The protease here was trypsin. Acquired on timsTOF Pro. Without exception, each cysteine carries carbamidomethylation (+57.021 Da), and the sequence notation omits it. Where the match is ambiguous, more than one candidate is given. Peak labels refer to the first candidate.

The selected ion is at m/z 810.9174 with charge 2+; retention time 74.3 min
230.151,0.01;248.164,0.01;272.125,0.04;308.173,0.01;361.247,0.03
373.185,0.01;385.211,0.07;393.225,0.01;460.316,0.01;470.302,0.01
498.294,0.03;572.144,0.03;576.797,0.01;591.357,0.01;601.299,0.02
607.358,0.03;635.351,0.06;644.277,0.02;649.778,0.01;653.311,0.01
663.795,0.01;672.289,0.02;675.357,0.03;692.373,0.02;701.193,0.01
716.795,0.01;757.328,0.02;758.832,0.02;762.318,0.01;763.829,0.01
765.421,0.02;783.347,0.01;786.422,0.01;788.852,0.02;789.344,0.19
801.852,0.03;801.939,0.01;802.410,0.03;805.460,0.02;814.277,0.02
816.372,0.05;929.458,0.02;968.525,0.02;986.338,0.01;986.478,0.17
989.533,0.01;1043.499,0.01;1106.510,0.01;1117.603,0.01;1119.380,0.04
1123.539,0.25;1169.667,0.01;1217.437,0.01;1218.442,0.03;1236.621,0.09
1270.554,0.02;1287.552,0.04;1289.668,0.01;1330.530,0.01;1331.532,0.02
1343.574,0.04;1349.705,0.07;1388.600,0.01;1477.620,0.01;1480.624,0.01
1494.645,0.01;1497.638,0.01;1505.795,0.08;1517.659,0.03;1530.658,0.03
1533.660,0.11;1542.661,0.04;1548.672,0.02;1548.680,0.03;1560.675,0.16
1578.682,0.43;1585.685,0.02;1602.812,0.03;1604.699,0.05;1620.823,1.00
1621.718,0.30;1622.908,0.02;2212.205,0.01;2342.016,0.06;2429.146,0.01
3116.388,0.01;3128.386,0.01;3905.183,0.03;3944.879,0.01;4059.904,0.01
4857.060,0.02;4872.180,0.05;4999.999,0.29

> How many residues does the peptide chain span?
Number of residues: 14.

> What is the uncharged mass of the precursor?
Neutral mass = 2 × (m/z − 1.00728) = 1619.820 Da.

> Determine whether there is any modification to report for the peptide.
Negative.

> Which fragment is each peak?
393.225,y3
653.311,y5
816.372,y6
929.458,y7
986.478,y8
1123.539,y9
1236.621,y10
1349.705,y11
675.357,y11++
1505.795,y13
272.125,b3
385.211,b4
498.294,b5
635.351,b6
692.373,b7
805.460,b8
968.525,b9
1106.510,y9-NH3
470.302,a5
607.358,a6
802.410,precursor-NH3++
1620.823,precursor
308.173,internal LHG

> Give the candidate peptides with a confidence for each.
DGVILHGLYMEAFR [99%]

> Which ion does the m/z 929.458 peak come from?
At m/z 929.458 the ion is y7, which denotes the last 7 residues (LYMEAFR), charge 1+.

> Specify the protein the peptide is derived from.
AAA+ ATPase domain-containing protein (EDS130_LOCUS22716, A0A814KBN1, Adineta ricciae), residues 4042 to 4055; it is shared, with other genes numbering 10.

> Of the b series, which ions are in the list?
b3, b4, b5, b6, b7, b8 and b9.

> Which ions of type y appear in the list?
y3, y5, y6, y7, y8, y9, y10, y11 and y13.